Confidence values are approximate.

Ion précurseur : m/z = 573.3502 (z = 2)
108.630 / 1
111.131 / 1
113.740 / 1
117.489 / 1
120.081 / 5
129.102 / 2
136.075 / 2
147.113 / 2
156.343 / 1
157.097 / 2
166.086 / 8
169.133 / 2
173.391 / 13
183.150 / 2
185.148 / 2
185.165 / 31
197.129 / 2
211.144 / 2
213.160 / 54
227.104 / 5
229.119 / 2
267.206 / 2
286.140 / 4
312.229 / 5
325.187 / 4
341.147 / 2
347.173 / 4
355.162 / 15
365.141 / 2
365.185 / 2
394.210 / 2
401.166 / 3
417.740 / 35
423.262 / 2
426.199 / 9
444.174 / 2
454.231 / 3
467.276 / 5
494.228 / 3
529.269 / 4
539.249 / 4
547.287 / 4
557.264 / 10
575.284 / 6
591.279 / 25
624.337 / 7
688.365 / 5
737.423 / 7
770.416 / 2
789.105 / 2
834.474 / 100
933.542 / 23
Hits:
1. VLVPLNSYIK, probability 0.99
Modified residues: none
Molecular formula: C55H92N12O14
Calculated monoisotopic mass: 1144.6856 Da
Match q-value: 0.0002
From protein: Multiple sugar-binding protein (msmE, A0A0D8FU92)
Interpreted peaks: 129.10: y1-H2O, 136.08: imm Y, 147.11: y1, 169.13: int VP-CO, 183.15: int PL-CO, 185.17: a2, 197.13: int VP, 211.14: int PL, 213.16: b2, 312.23: b3, 325.19: int PLN, 417.74: y7^2+, 423.26: y3, 467.28: y8^2+, 575.28: int PLNSY, 624.34: y5, 688.37: int PLNSYI, 737.42: y6, 834.47: y7, 933.54: y8

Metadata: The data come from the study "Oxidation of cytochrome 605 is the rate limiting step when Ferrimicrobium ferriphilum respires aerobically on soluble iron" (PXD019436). The sample under study is from Ferrimicrobium acidiphilum DSM 19497. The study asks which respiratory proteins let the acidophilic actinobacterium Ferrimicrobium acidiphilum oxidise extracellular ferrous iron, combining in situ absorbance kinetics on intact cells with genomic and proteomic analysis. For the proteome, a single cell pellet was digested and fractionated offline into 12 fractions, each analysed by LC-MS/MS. Sample details: run type: fraction series; strain: DSM 19497; material: cells; fraction: basic reverse phase fraction 03. Digestion: trypsin. Spectra were acquired by HCD fragmentation; the instrument was Orbitrap Fusion.